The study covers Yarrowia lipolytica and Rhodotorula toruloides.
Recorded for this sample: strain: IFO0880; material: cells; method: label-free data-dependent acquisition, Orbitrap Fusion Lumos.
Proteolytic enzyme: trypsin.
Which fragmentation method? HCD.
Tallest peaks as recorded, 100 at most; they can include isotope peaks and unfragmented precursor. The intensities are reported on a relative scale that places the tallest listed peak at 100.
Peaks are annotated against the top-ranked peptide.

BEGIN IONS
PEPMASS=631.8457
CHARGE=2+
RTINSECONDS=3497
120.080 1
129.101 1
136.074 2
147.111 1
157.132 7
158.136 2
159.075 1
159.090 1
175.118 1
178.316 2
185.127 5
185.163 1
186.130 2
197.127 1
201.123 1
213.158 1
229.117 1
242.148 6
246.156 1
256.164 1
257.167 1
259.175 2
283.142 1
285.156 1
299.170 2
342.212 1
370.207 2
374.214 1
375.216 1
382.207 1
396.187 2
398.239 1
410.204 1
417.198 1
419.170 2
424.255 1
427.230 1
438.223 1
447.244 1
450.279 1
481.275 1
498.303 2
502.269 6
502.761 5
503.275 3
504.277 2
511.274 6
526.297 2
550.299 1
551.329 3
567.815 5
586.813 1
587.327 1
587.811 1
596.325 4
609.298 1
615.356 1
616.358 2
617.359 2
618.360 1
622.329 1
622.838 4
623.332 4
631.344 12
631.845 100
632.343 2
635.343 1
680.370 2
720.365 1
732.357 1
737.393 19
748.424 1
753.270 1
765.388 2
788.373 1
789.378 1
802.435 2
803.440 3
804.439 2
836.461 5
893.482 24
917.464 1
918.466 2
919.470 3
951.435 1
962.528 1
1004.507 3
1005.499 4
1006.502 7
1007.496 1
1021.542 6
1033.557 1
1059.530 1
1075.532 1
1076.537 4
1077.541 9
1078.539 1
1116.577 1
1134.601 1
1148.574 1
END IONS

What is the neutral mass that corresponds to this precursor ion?
The m/z less the proton mass (1.00728), all multiplied by 2, is 1261.677 Da.

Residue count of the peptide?
12 residues.

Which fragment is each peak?
147.111 y1, 450.279 y3, 551.329 y4, 680.370 y5, 737.393 y6, 836.461 y7, 893.482 y8, 447.244 y8(2+), 1021.542 y9, 511.274 y9(2+), 567.815 y10(2+), 596.325 y11(2+), 242.148 b3, 370.207 b4, 427.230 b5, 526.297 b6, 1116.577 b11, 129.101 y1-H2O, 720.365 y6-NH3, 1004.507 y9-NH3, 502.269 y9-H2O(2+), 502.761 y9-NH3(2+), 587.327 y11-H2O(2+), 587.811 y11-NH3(2+), 410.204 b5-NH3, 342.212 a4, 498.303 a6, 622.838 prec-H2O(2+), 623.332 prec-NH3(2+), 631.845 prec(2+), 285.156 internal QGV, 299.170 internal GLQ, 398.239 internal LQGV, 120.080 imm. F, 632.343 prec(2+)+i

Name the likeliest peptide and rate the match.
AGLQGVGETFRK
Est. probability: 0.99

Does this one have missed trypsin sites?
It contains 1, located after R11.

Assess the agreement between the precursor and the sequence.
Calculated m/z: 631.8462; error: -0.8 ppm.